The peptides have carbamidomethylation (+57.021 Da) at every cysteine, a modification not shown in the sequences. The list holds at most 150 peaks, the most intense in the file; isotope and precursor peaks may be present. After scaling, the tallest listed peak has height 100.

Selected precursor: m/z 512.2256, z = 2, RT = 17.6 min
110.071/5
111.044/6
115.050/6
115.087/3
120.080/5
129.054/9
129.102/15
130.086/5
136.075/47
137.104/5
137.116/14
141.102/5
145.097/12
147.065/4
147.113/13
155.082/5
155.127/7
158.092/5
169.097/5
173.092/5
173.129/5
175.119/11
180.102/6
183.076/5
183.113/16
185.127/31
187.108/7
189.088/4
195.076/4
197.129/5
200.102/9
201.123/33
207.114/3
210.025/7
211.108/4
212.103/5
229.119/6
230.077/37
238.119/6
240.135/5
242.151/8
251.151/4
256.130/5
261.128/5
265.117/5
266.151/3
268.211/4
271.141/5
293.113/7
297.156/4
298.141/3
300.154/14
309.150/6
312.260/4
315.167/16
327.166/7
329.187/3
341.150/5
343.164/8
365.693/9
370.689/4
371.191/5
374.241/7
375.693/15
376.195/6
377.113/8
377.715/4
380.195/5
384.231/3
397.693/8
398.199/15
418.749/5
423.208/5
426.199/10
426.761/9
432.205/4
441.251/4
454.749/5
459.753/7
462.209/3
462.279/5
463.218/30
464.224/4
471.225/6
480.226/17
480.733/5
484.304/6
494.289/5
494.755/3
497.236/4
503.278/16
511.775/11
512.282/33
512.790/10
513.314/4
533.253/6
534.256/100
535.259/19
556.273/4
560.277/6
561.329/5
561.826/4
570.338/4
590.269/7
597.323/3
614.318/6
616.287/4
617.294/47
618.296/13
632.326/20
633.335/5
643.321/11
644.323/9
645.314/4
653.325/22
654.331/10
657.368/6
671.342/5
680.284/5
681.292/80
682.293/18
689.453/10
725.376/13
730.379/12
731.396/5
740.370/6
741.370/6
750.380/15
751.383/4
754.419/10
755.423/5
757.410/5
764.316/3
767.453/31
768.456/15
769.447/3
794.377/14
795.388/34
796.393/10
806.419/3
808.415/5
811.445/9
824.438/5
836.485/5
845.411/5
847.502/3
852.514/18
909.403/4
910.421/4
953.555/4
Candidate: GGDLM[Oxidation]AYDR[Label:13C(6)15N(4)]
Posterior probability: 0.99
Also possible: none close
Formula: C35[13C]6H64N8[15N]4O16S; Calculated mass: 1022.4367 Da; Intensity explained: 38%; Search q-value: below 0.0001; From protein: Heterogeneous nuclear ribonucleoprotein K (HNRNPK, P61978); Protein's organism: Homo sapiens; Observed mass: 1022.437 Da; Order not shown by the fragments: none
Annotated peaks: 185.127 (y1), 300.154 (y2), 463.218 (y3), 534.256 (y4), 681.292 (y5), 341.150 (y5++), 794.377 (y6), 397.693 (y6++), 909.403 (y7), 115.050 (b2), 230.077 (b3), 343.164 (b4), 617.294 (y5-CH4SO), 309.150 (y5-CH4SO++), 730.379 (y6-CH4SO), 365.693 (y6-CH4SO++), 426.199 (b5-CH4SO), 497.236 (b6-CH4SO), 315.167 (a4), 480.226 (p-CH4SO++), 136.075 (Imm-Y), 464.224 (y3 iso1), 480.733 (p-CH4SO++ iso1), 535.259 (y4 iso1), 618.296 (y5-CH4SO iso1), 682.293 (y5 iso1)

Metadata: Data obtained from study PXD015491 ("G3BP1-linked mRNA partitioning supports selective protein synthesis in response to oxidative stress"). Origin (species): Homo sapiens. Recorded for this sample: strain: PC-3; material: cells; extract: streptavidin pull-down of APEX-biotinylated proteins; silac mix: light empty-vector APEX control and heavy APEX-G3BP1. Proteins were proteolysed with trypsin. Peptides were fragmented with HCD and the spectra were recorded on Orbitrap Fusion Lumos.